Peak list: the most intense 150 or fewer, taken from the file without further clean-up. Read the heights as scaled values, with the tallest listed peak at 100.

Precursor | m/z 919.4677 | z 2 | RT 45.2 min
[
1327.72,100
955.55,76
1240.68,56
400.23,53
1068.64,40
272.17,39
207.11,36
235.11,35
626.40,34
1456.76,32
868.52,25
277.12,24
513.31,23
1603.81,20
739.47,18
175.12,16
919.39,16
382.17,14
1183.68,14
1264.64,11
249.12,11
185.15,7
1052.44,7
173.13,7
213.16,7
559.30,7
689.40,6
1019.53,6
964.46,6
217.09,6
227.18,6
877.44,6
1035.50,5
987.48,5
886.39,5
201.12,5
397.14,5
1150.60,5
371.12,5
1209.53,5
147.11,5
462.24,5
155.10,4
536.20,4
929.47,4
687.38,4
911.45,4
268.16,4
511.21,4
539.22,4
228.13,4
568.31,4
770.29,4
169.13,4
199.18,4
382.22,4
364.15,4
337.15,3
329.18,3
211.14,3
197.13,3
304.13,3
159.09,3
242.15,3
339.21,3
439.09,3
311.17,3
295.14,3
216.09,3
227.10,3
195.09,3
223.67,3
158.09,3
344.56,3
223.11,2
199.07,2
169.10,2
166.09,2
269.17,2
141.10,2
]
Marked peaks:
- y(1)-NH3, 158.09
- int. LS-CO, 173.13
- y(1), 175.12
- int. LL-CO, 199.18
- int. LS, 201.12
- a(2), 207.11
- int. LL, 227.18
- b(2), 235.11
- int. IQ, 242.15
- int. FE-CO, 249.12
- y(2), 272.17
- int. FE, 277.12
- int. FF, 295.14
- int. FES, 364.15
- b(3), 382.17
- y(3)-H2O, 382.22
- y(3), 400.23
- b(4), 511.21
- y(4), 513.31
- y(5), 626.40
- y(6), 739.47
- b(7), 770.29
- y(7), 868.52
- y(8), 955.55
- y(9), 1068.64
- y(11), 1240.68
- y(12), 1327.72
- y(13), 1456.76
- y(14), 1603.81
Assignment: SFFESGDLSELLIQPR (0.99)
Modified residues: none | Theoretical neutral mass: 1836.9258 Da | Mass error: -2.7 ppm | Explained intensity: 74% | Observed mass: 1836.921 Da | Stretches of unproven order: S1-F2, G6-D7

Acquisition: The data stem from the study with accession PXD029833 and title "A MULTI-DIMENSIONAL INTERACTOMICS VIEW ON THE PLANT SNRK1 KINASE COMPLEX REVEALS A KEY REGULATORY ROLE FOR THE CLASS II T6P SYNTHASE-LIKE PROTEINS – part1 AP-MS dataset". This one is from Arabidopsis thaliana. Protease: trypsin.